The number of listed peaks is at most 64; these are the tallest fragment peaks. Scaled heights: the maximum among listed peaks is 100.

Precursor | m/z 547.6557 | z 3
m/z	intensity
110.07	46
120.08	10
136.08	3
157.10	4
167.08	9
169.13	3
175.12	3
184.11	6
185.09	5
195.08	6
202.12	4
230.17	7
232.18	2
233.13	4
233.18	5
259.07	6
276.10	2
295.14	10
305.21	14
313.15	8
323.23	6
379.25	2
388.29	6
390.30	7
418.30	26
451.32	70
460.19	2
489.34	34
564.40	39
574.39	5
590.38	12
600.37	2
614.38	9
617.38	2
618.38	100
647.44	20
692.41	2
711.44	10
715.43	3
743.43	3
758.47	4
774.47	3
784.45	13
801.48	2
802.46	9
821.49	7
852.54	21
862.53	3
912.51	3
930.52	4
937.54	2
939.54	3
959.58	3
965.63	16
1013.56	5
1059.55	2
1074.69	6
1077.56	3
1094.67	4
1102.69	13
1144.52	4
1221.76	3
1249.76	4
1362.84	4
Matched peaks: y(1) +K(tmtpro) = 451.32, y(2) +L = 564.40, y(3) +M(ox) = 711.44, b(1) +(tmtpro)-L = 418.30, b(2) +A = 489.34, b(3) +E = 618.38, b(4) +P = 715.43, b(5) +S = 802.46, b(6) +Q = 930.52, b(7) +M(ox) = 1077.56, y(3)-CH4SO = 647.44, y(4)-H2O = 821.49, y(5)-CH4SO = 862.53, y(6)-CH4SO = 959.58, b(3)-H2O = 600.37, b(5)-H2O = 784.45, b(6)-H2O = 912.51, b(7)-CH4SO = 1013.56, b(7)-H2O = 1059.55, a(1) = 390.30, a(3) = 590.38, a(5) = 774.47, int. PS-CO = 157.10, int. PS-H2O = 167.08, int. PS = 185.09, int. QM(ox) = 276.10, int. PSQ-H2O = 295.14, int. PSQ = 313.15, int. PSQM(ox) = 460.19, tag ion = 305.21
Matches:
#1 (tmtpro)-LAEPSQM(ox)LK(tmtpro): secure, 99%
Modified residues: a TMTpro tag on the N-terminus, oxidation on M7 and a TMTpro tag on K9; Calculated monoisotopic mass: 1639.9464 Da; Error: -0.7 ppm; Explained intensity: 66%; Neutral mass: 1639.945 Da; Order not fixed by the main ion series: none

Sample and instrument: The sample was sourced from Python bivittatus. Experimental condition: material: heart ventricle tissue; mixed: pooled feeding timepoints (TMT multiplex). enzyme=trypsin. The mass spectrometer used for acquisition was Q Exactive HF-X. Note that fragments of known charge are reported as if singly charged.